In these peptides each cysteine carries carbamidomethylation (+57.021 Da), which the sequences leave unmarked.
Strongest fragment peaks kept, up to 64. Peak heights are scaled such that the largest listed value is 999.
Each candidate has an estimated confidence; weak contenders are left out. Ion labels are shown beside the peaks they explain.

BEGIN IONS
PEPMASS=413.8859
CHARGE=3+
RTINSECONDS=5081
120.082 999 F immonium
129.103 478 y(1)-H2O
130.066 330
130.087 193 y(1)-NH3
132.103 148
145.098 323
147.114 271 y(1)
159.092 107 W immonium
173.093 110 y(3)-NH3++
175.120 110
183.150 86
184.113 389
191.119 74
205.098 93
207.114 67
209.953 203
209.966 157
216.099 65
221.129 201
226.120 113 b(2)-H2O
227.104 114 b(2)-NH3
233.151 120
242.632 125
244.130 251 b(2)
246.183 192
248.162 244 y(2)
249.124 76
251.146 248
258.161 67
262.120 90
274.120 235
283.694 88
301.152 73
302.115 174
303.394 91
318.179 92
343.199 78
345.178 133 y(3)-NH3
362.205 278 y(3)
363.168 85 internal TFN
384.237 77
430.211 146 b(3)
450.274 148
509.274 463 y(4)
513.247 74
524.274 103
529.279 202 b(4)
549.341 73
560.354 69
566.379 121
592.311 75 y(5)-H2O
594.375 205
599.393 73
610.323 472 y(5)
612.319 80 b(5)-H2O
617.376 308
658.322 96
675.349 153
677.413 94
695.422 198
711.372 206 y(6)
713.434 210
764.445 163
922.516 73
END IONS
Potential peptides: {"KDWVTTFNTK": "99%"}
Theoretical neutral mass: 1238.6295 Da
Share of listed intensity explained: 45%
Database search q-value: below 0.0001
Measured neutral mass: 1238.636 Da
Residues whose order the peaks leave open: K1-D2

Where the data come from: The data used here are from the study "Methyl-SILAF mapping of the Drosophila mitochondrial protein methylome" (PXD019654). Sample species: Drosophila melanogaster. For digestion, trypsin was used. Fragmentation was done with HCD.